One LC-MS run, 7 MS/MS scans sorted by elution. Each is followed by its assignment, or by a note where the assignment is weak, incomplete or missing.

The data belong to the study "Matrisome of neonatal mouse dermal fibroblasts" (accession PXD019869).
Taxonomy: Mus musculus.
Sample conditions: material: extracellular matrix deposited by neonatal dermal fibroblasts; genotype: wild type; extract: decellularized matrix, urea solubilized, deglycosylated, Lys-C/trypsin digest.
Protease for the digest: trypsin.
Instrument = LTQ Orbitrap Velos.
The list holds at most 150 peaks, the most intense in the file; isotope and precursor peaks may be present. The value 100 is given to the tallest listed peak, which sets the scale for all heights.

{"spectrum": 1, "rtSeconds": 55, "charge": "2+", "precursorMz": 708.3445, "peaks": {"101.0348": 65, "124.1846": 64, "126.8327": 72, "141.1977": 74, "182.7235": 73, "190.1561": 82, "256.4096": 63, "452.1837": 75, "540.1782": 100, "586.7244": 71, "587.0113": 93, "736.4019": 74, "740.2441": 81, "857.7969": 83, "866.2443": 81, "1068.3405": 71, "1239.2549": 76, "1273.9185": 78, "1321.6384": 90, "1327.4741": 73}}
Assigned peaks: no assignments
Call: no confident match

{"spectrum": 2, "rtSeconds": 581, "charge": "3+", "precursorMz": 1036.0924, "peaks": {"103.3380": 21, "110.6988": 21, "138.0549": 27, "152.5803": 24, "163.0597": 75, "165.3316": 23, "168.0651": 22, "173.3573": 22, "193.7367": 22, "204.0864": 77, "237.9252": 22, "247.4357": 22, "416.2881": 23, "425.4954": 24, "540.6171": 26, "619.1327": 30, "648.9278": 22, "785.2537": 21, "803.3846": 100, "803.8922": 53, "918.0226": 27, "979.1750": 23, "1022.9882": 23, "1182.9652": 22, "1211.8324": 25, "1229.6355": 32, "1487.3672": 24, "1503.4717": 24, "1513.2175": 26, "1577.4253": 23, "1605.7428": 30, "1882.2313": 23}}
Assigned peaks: no assignments
Call: unknown

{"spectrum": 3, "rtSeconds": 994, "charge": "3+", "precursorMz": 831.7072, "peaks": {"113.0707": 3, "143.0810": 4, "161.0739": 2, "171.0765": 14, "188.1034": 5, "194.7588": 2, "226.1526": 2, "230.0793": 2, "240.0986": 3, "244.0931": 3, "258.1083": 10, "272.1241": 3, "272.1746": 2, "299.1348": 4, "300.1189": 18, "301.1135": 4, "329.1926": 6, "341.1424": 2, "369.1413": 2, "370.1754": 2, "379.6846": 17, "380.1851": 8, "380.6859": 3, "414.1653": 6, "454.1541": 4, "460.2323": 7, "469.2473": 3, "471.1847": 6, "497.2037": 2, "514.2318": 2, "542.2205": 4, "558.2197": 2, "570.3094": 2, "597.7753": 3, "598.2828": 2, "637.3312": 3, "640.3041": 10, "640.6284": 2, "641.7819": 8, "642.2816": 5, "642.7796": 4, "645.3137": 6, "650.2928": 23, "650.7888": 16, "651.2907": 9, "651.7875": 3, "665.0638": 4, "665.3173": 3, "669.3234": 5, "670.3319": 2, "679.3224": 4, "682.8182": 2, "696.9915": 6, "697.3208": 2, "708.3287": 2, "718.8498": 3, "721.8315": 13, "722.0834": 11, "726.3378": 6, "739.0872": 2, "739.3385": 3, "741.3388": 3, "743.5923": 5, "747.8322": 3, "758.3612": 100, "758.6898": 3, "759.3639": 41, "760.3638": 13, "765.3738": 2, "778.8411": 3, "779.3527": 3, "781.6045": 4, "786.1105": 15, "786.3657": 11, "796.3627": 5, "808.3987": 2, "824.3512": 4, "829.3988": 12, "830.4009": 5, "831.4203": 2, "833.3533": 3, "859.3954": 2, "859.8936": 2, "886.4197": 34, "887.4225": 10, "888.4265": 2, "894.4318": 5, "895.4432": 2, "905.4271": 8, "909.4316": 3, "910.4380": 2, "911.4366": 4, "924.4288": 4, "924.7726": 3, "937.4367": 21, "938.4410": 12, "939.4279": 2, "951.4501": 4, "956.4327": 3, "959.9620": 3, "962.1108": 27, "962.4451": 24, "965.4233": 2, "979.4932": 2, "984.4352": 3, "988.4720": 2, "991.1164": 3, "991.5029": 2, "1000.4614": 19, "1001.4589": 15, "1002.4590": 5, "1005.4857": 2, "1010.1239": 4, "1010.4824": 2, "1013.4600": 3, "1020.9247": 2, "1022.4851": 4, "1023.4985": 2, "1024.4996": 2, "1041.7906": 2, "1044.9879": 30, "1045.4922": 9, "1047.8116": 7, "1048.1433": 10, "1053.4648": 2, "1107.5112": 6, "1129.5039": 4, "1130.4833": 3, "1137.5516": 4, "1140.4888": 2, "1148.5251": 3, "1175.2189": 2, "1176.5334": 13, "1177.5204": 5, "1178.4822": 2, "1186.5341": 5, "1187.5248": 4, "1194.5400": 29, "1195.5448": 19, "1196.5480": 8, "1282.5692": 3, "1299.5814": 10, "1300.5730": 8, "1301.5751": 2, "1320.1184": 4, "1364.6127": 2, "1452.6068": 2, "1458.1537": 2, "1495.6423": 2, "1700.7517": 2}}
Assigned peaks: no assignments
Call: unidentified

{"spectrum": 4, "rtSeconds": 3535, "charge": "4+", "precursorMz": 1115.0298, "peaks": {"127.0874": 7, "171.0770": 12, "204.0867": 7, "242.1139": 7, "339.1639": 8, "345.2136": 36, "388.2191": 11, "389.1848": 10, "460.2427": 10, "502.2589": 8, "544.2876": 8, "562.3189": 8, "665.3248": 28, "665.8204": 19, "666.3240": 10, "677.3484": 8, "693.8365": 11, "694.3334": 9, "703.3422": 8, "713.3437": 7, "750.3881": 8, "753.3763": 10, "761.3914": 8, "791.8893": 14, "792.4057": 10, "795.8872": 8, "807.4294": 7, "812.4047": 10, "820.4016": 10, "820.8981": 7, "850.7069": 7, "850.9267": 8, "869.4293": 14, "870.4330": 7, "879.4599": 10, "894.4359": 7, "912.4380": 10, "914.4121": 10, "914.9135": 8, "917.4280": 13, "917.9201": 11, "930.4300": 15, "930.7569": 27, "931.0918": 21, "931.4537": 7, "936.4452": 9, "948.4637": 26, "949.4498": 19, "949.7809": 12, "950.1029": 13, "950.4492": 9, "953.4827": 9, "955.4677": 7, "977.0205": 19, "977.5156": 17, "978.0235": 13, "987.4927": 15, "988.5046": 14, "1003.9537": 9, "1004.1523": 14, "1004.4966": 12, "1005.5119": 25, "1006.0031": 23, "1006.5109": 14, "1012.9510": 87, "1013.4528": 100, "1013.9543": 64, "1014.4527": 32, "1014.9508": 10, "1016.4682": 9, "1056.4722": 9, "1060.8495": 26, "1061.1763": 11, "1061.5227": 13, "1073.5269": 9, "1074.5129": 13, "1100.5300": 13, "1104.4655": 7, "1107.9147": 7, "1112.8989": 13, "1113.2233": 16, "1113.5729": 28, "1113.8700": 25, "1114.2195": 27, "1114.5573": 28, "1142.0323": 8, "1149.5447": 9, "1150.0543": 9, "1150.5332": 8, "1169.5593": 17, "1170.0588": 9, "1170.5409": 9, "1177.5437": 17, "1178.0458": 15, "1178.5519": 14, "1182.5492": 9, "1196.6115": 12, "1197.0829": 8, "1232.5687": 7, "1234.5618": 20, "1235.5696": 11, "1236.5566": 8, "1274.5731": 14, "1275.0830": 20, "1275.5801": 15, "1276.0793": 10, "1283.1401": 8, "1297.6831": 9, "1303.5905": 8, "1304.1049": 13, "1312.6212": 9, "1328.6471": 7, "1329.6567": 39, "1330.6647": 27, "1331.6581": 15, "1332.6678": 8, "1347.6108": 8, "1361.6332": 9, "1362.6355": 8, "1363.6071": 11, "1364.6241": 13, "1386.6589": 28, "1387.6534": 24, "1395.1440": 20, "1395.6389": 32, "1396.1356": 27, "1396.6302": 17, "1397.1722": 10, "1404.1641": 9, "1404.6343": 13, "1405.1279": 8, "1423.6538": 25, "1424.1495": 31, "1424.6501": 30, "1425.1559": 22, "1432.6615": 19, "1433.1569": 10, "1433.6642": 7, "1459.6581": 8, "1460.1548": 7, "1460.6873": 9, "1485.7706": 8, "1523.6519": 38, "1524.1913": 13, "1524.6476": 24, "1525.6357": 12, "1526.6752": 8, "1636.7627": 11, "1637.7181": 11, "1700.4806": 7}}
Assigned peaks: no assignments
Call: unassigned

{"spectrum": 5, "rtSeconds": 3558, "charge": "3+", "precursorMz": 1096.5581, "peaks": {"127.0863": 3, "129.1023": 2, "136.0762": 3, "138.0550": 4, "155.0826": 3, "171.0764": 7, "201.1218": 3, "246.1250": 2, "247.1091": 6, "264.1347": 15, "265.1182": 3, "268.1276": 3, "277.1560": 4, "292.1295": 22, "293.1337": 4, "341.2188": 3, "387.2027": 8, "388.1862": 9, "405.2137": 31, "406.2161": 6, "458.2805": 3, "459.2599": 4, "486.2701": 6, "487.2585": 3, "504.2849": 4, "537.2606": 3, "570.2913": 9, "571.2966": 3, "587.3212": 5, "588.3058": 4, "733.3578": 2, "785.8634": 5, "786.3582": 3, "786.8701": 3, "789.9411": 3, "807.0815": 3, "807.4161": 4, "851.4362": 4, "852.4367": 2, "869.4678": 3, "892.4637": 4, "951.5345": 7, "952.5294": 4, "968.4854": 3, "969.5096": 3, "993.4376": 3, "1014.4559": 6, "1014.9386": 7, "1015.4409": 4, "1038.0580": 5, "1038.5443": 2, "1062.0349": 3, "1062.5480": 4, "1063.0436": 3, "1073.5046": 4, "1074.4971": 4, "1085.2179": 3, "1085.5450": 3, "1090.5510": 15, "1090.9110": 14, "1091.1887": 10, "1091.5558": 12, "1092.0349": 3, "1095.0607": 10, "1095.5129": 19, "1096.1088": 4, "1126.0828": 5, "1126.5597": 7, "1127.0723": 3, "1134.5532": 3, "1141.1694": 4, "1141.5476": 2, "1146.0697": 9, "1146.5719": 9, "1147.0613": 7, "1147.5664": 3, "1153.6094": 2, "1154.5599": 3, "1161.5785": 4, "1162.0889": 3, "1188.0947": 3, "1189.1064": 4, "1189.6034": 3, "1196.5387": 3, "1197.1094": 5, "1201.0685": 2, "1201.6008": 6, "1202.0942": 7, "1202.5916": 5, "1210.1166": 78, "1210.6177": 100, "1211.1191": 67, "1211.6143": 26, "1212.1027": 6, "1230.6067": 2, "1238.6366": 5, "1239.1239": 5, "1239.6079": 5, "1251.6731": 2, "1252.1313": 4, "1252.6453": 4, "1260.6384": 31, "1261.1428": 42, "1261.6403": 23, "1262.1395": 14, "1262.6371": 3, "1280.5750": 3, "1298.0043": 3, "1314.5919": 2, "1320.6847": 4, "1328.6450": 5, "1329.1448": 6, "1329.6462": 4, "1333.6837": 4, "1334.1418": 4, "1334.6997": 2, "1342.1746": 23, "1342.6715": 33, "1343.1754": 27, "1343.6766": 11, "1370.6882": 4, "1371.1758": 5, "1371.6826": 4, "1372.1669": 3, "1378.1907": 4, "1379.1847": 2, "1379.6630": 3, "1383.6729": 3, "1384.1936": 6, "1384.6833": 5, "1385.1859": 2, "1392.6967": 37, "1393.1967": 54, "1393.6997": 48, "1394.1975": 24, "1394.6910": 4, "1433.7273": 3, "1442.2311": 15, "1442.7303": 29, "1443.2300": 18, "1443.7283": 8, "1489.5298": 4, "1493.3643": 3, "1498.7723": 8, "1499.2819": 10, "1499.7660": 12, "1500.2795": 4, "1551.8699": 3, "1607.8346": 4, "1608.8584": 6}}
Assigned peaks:
ion	m/z
y8	951.5345
y14(2+)	789.9411
y19(2+)	1062.0349
y20(2+) +G	1090.5510
y21(2+) +A	1126.0828
y22(2+) +A	1161.5785
y23(2+) +P	1210.1166
y24(2+) +T	1260.6384
y25(2+) +Y	1342.1746
y26(2+) +T	1392.6967
y27(2+) +V	1442.2311
y28(2+) +L	1498.7723
b2 +QY	292.1295
b3 +L	405.2137
b4 +V	504.2849
y1-18	129.1023
y23-17(2+)	1201.6008
y24-17(2+)	1252.1313
y26-18(2+)	1383.6729
y26-17(2+)	1384.1936
y27-17(2+)	1433.7273
b3-18	387.2027
b3-17	388.1862
b4-18	486.2701
b4-17	487.2585
b5-18	587.3212
b5-17	588.3058
b7-18	851.4362
a2	264.1347
VT internal	201.1218
TY-18 internal	247.1091
TY internal	265.1182
YL internal	277.1560
imm. Y	136.0762
b2 isotope	293.1337
b3 isotope	406.2161
b7-18 isotope	852.4367
y8 isotope	952.5294
y22(2+) isotope	1162.0889
y23-17(2+) isotope	1202.0942
y23-17(2+) 2nd isotope	1202.5916
y23(2+) isotope	1210.6177
y23(2+) 2nd isotope	1211.1191
y23(2+) 3rd isotope	1211.6143
y24(2+) isotope	1261.1428
y24(2+) 2nd isotope	1261.6403
y24(2+) 3rd isotope	1262.1395
y25(2+) isotope	1342.6715
y25(2+) 2nd isotope	1343.1754
y25(2+) 3rd isotope	1343.6766
y26-17(2+) isotope	1384.6833
y26-17(2+) 2nd isotope	1385.1859
y26(2+) isotope	1393.1967
y26(2+) 2nd isotope	1393.6997
y26(2+) 3rd isotope	1394.1975
y27(2+) isotope	1442.7303
y27(2+) 2nd isotope	1443.2300
y27(2+) 3rd isotope	1443.7283
y28(2+) isotope	1499.2819
Call: QYLVTYTPAAGGETQEVTVRGDTTTTMLRK, probability 0.90
Molecular formula: C141H231N39O49S
Protein: Collagen alpha-1(XII) chain (Col12a1, Q60847)

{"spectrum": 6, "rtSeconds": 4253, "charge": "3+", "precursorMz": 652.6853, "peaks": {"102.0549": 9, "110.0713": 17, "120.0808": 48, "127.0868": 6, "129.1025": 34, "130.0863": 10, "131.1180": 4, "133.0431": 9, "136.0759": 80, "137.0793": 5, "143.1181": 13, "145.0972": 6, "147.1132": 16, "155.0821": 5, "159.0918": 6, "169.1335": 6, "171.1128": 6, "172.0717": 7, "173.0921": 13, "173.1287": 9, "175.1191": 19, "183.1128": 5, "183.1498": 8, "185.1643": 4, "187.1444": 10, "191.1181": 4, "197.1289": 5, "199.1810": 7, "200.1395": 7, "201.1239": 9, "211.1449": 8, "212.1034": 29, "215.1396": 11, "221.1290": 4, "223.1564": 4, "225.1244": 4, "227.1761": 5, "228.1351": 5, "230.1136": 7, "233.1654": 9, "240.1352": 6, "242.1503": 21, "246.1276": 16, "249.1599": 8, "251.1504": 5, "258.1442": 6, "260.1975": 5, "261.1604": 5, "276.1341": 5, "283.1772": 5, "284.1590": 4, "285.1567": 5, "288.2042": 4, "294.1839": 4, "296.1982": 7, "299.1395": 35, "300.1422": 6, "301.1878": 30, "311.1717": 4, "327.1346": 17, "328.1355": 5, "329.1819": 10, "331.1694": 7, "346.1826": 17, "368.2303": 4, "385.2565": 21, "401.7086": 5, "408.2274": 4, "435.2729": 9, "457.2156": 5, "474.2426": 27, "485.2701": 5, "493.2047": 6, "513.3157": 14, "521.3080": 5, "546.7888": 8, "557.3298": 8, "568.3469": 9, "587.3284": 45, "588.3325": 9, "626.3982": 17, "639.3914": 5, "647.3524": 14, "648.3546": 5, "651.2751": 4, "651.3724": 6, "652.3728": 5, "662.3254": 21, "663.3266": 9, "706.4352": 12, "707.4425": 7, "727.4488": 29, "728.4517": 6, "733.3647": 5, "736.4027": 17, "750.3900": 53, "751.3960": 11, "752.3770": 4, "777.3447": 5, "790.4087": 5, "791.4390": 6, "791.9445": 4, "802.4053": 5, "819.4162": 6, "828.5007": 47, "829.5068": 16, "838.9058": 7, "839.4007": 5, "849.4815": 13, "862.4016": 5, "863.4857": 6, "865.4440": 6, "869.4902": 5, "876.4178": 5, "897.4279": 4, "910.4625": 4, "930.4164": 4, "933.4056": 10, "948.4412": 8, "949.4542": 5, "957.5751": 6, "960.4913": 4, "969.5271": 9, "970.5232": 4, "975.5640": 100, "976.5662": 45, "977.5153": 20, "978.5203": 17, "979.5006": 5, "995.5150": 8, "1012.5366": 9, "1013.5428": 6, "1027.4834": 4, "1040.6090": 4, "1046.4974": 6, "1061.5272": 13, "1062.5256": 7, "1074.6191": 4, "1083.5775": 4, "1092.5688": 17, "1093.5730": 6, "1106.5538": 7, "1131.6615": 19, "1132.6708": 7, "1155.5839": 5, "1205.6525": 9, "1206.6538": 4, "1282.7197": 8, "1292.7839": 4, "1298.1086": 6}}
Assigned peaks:
ion	m/z
y1 +R	175.1191
y3 +GN	346.1826
y4 +Q	474.2426
y5 +L	587.3284
y6 +Y	750.3900
y8 +NL	977.5153
y9 +E	1106.5538
b2 +IP	211.1449
b5 +PVN	521.3080
b7 +TN	736.4027
b8 +L	849.4815
b10 +EN	1092.5688
b11 +L	1205.6525
y4-17	457.2156
y6-17	733.3647
y8-17	960.4913
a2	183.1498
PPV internal	294.1839
PVN internal	311.1717
TNL internal	329.1819
PPVN internal	408.2274
imm. E	102.0549
imm. Y	136.0759
imm. Y isotope	137.0793
y5 isotope	588.3325
y6 isotope	751.3960
y8 isotope	978.5203
b10 isotope	1093.5730
b11 isotope	1206.6538
Call: IPPVNTNLENLYLQGNR as its M+1 isotope, probability 0.90
Molecular formula: C86H139N25O27

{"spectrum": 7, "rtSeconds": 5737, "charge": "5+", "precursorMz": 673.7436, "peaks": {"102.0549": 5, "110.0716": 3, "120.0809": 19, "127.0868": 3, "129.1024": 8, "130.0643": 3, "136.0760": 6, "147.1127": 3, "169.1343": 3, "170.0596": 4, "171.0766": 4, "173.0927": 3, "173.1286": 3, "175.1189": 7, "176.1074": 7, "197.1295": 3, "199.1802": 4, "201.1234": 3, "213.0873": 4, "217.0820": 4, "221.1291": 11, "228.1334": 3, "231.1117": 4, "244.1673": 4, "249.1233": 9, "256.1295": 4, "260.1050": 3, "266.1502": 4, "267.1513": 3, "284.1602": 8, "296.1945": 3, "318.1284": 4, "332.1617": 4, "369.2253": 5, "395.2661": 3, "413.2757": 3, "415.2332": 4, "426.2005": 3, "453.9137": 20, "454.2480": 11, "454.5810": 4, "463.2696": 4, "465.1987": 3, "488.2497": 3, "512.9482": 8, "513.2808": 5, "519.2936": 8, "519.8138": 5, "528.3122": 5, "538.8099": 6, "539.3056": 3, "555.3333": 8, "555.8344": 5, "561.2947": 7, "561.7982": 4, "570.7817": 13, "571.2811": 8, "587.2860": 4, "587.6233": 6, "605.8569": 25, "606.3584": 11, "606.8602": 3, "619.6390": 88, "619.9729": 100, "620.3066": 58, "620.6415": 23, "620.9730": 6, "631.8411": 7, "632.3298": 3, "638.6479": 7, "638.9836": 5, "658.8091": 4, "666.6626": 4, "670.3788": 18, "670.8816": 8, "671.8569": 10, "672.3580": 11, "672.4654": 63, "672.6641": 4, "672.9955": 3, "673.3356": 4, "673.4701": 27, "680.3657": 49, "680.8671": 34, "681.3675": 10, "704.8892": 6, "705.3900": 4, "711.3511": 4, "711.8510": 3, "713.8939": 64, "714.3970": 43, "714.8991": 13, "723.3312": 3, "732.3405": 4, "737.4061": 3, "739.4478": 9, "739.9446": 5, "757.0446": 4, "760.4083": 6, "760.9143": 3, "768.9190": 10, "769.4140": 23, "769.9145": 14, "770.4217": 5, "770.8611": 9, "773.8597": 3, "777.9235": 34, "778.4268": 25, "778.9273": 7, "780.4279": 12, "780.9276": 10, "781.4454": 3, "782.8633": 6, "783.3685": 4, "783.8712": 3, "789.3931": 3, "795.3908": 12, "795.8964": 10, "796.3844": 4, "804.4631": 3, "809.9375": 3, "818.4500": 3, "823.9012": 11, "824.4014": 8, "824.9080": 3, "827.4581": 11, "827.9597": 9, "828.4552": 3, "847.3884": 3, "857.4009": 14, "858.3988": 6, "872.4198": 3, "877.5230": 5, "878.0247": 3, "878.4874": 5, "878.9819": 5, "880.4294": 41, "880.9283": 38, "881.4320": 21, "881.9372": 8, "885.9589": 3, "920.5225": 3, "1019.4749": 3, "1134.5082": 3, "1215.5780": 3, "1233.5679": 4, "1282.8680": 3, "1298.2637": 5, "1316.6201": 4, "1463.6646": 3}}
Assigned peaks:
ion	m/z
y1 +R	175.1189
y3 +PP	369.2253
y7(2+)	463.2696
y8(2+) +L	519.8138
y9(2+) +A	555.3333
y10(2+) +T	605.8569
y11(2+) +E	670.3788
y12(2+) +S	713.8939
y13(2+) +Q	777.9235
y14(2+) +V	827.4581
b2 +FT	249.1233
b4 +TD	465.1987
y12-18(2+)	704.8892
y13-18(2+)	768.9190
y13-17(2+)	769.4140
y14-18(2+)	818.4500
b2-18	231.1117
b3-18	332.1617
b13-18(2+)	732.3405
b14-18(2+)	782.8633
b15-18(2+)	847.3884
a2	221.1291
TTD internal	318.1284
imm. E	102.0549
imm. F	120.0809
y9(2+) isotope	555.8344
y10(2+) isotope	606.3584
y10(2+) 2nd isotope	606.8602
y11(2+) isotope	670.8816
y12-18(2+) isotope	705.3900
y12(2+) isotope	714.3970
y12(2+) 2nd isotope	714.8991
y13-17(2+) isotope	769.9145
y13-17(2+) 2nd isotope	770.4217
y13(2+) isotope	778.4268
y13(2+) 2nd isotope	778.9273
b14-18(2+) isotope	783.3685
b14-18(2+) 2nd isotope	783.8712
y14(2+) isotope	827.9597
y14(2+) 2nd isotope	828.4552
Call: FTTDLDSPREFTATEVQSETALLTWRPPR, probability 0.90
Molecular formula: C149H230N40O49
Protein: Tenascin (Tnc, Q80YX1)